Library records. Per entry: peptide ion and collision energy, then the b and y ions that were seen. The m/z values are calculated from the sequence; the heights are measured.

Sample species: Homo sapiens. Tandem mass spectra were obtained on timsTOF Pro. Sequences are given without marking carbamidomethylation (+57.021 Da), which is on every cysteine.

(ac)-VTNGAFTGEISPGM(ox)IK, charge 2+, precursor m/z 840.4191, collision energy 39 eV
Mz:414.198; abundance:100.00; annotation:b4
Mz:485.235; abundance:15.78; annotation:b5
Mz:561.307; abundance:90.77; annotation:y5
Mz:632.304; abundance:31.57; annotation:b6
Mz:648.339; abundance:26.32; annotation:y6
Mz:761.423; abundance:52.64; annotation:y7
Mz:790.373; abundance:61.87; annotation:b8
Mz:890.465; abundance:89.45; annotation:y8
Mz:947.487; abundance:63.13; annotation:y9
Mz:1437.704; abundance:14.48; annotation:y14

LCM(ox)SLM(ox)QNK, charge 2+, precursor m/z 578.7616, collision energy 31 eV
Mz:261.156; abundance:69.87; annotation:y2
Mz:274.122; abundance:100.00; annotation:b2
Mz:389.214; abundance:97.85; annotation:y3
Mz:508.189; abundance:94.63; annotation:b4
Mz:536.250; abundance:91.41; annotation:y4
Mz:649.334; abundance:51.61; annotation:y5
Mz:736.366; abundance:65.58; annotation:y6
Mz:768.309; abundance:72.02; annotation:b6
Mz:883.401; abundance:73.10; annotation:y7
Mz:1043.432; abundance:64.50; annotation:y8

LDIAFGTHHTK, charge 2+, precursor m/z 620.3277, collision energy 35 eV
Mz:229.118; abundance:77.29; annotation:b2
Mz:248.160; abundance:56.30; annotation:y2
Mz:342.202; abundance:73.10; annotation:b3
Mz:385.219; abundance:100.00; annotation:y3
Mz:413.239; abundance:41.19; annotation:b4
Mz:522.278; abundance:61.33; annotation:y4
Mz:623.326; abundance:24.37; annotation:y5
Mz:680.347; abundance:61.33; annotation:y6
Mz:718.377; abundance:36.96; annotation:b7
Mz:827.416; abundance:57.13; annotation:y7
Mz:855.436; abundance:33.62; annotation:b8
Mz:898.453; abundance:68.07; annotation:y8
Mz:992.495; abundance:41.19; annotation:b9
Mz:1011.537; abundance:31.93; annotation:y9
Mz:1093.542; abundance:18.48; annotation:b10
Mz:1126.564; abundance:68.90; annotation:y10

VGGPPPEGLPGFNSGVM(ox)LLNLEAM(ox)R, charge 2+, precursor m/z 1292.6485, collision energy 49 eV
Mz:311.171; abundance:100.00; annotation:b4
Mz:393.191; abundance:51.56; annotation:y3
Mz:634.320; abundance:62.11; annotation:b7
Mz:749.361; abundance:23.16; annotation:y6
Mz:804.425; abundance:51.56; annotation:b9
Mz:975.529; abundance:63.13; annotation:y8
Mz:1479.729; abundance:32.64; annotation:y13

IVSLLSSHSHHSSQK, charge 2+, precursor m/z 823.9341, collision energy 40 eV
Mz:362.203; abundance:100.00; annotation:y3
Mz:413.276; abundance:18.97; annotation:b4
Mz:586.294; abundance:51.71; annotation:y5
Mz:837.483; abundance:65.53; annotation:b8
Mz:924.515; abundance:55.18; annotation:b9
Mz:1034.476; abundance:72.41; annotation:y9
Mz:1121.508; abundance:67.24; annotation:y10